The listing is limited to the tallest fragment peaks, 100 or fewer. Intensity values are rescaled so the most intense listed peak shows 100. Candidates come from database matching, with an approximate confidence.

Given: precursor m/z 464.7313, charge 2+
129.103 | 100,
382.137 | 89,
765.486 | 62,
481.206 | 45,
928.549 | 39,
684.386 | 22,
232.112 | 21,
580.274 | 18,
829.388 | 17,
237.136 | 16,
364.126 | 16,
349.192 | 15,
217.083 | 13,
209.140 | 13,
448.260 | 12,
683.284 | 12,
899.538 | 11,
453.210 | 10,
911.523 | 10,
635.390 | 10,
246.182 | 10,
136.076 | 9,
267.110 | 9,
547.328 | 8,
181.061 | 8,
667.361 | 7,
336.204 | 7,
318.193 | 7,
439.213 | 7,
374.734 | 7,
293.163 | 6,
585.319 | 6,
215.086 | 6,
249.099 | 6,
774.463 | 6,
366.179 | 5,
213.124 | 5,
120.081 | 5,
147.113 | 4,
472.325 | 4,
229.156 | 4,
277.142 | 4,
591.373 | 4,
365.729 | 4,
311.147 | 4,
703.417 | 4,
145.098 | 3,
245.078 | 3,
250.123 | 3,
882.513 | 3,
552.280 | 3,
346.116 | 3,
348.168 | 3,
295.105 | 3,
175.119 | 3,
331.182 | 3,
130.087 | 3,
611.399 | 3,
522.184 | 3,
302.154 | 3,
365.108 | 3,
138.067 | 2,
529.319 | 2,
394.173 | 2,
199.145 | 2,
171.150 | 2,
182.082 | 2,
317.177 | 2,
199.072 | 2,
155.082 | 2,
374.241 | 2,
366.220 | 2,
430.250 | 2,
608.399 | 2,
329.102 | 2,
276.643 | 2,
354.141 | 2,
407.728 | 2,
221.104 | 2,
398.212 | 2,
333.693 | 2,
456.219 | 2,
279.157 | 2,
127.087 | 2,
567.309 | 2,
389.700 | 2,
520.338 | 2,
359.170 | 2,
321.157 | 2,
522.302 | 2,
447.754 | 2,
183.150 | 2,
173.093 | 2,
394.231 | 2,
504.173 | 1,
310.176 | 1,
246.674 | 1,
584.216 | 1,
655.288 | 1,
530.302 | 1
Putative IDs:
  DEHVVCKV (prob. 99%)
Precursor error: -0.4 ppm; Matched intensity: 40%; Bonds covered: 5 of 7; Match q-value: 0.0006; Taxon: Homo sapiens
Fragment annotation:
217.083: a2
229.156: y2-NH3
245.078: b2
246.182: y2
302.154: VVC internal
331.182: y3-H2O
336.204: HVV internal
348.168: EHV-H2O internal
349.192: y3
354.141: a3
364.126: b3-H2O
366.179: EHV internal
382.137: b3
398.212: y7-H2O++
430.250: y4-H2O
439.213: HVVC internal
448.260: y4
453.210: a4
456.219: prec-NH3++
481.206: b4
530.302: y5-NH3
547.328: y5
552.280: a5
580.274: b5
655.288: a6
667.361: y6-NH3
683.284: b6
684.386: y6

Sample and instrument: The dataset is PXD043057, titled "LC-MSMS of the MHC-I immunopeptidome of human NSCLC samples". The sample comes from Homo sapiens. Enzyme: none (no digestion step). The mass spectrometer was orbitrap.